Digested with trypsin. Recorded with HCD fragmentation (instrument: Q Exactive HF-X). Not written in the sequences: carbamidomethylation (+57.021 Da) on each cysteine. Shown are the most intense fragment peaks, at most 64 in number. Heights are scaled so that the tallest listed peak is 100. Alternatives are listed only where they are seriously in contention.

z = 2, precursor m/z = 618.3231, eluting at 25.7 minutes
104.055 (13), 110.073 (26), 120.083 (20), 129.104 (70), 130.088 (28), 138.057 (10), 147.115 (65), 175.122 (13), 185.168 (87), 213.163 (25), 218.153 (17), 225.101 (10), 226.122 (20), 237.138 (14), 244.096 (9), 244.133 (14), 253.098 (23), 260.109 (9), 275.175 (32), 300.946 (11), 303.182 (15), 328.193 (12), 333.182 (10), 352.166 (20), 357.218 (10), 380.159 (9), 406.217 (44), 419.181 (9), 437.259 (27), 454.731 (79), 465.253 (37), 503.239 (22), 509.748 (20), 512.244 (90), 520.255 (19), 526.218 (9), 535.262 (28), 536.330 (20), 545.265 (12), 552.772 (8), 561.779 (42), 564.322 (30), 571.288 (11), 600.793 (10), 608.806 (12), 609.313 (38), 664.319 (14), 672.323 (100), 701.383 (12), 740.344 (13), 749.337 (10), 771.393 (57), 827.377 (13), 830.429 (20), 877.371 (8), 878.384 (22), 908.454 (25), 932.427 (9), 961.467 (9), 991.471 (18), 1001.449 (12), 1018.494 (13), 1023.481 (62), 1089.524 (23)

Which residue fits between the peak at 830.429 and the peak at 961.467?
The spacing of 131.038 matches methionine (M), whose residue mass is 131.040.

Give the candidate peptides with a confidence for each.
#1 LVDHVHEMGAK - 99%

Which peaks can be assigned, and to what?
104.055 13 immonium M
110.073 26 immonium H
120.083 20 ?
129.104 70 y1-H2O
130.088 28 y1-NH3
138.057 10 ?
147.115 65 y1
175.122 13 ?
185.168 87 a2
213.163 25 b2
218.153 17 y2
225.101 10 internal DH-CO
226.122 20 ?
237.138 14 internal HV
244.096 9 ?
244.133 14 ?
253.098 23 internal DH
260.109 9 internal MGA
275.175 32 y3
300.946 11 ?
303.182 15 ?
328.193 12 b3
333.182 10 ?
352.166 20 internal VDH
357.218 10 ?
380.159 9 ?
406.217 44 y4
419.181 9 ?
437.259 27 a4
454.731 79 y8^2
465.253 37 b4
503.239 22 y9-H2O^2
509.748 20 b9^2
512.244 90 y9^2
520.255 19 ?
526.218 9 ?
535.262 28 y5
536.330 20 a5
545.265 12 b10^2
552.772 8 y10-H2O^2
561.779 42 y10^2
564.322 30 b5
571.288 11 ?
600.793 10 ?
608.806 12 ?
609.313 38 prec-H2O^2
664.319 14 ?
672.323 100 y6
701.383 12 b6
740.344 13 ?
749.337 10 ?
771.393 57 y7
827.377 13 ?
830.429 20 b7
877.371 8 ?
878.384 22 ?
908.454 25 y8
932.427 9 ?
961.467 9 b8
991.471 18 ?
1001.449 12 ?
1018.494 13 b9
1023.481 62 y9
1089.524 23 b10
Likely interfering peptide: FSSSSGYGGGSSR, 2+, precursor 618.28. Ions: y1 175.122, y6 520.255, y8 740.344, y9 827.377, y11 1001.449